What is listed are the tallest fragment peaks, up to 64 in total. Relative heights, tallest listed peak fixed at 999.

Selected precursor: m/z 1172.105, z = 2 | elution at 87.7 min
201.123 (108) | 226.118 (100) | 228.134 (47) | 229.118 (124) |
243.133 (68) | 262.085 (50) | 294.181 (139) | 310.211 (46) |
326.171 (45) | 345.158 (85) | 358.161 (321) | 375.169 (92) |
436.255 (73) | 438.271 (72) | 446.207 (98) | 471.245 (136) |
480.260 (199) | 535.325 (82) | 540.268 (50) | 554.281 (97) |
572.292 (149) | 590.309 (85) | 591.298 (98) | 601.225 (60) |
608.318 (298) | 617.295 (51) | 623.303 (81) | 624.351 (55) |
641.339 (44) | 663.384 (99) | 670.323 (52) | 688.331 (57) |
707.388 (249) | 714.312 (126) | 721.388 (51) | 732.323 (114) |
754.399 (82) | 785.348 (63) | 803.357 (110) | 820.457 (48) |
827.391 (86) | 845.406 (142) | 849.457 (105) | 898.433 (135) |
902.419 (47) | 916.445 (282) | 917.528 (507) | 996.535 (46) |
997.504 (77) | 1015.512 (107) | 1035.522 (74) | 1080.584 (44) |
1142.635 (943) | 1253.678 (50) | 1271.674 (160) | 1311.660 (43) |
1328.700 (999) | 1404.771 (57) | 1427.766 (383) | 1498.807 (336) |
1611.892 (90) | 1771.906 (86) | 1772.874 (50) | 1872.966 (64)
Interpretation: DLELTC(cam)LAVGEPQPIVQWFK
Confidence: confident
Competing matches: -
PTMs: carbamidomethylation on C6
Theoretical neutral mass: 2342.1981 Da
Share of listed intensity explained: 85%
Backbone bonds with an ion: 15 of 19
From protein: Obscurin (PSYICH_LOCUS8494, A0A9P0GFX6)
Protein positions: 3898-3917
Precursor neutral mass: 2342.195 Da
Residues whose order the peaks leave open: D1-L2, P12-Q13, P14-I15, F19-K20
Peak identities: y11 = 1328.700 | y9 = 1142.635 | y7 = 917.528 | y12 = 1427.766 | y13 = 1498.807 | b3 = 358.161 | y4 = 608.318 | b8 = 916.445 | y5 = 707.388 | y3 = 480.260 | y10 = 1271.674 | b5 = 572.292 | b7 = 845.406 | y2 = 294.181 | b4 = 471.245 | b8-H2O = 898.433 | b6-H2O = 714.312 | b2 = 229.118 | b6 = 732.323 | a2 = 201.123 | b9 = 1015.512 | int. PQ = 226.118 | int. PQPIVQ = 663.384 | int. TC(cam)LA = 446.207 | b5-H2O = 554.281 | int. LTC(cam) = 375.169 | y14 = 1611.892 | y15 = 1771.906 | b7-H2O = 827.391 | int. C(cam)LA = 345.158 | y4-H2O = 590.309 | int. PQPIV = 535.325 | b9-H2O = 997.504 | int. PQPI = 436.255 | int. QPIV = 438.271 | int. LE = 243.133 | y16 = 1872.966 | int. PIVQW = 624.351 | int. TC(cam) = 262.085 | int. VQ = 228.134 | int. PIV = 310.211 | y11-NH3 = 1311.660

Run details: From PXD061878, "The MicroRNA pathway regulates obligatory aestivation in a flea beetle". The sample is from Psylliodes chrysocephalus. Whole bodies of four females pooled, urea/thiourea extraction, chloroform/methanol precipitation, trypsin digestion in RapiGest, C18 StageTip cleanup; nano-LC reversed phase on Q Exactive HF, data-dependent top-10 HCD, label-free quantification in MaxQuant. The sample: material: whole body, adult females (pool of 4). Proteins were proteolysed with trypsin. The spectra were recorded with HCD fragmentation.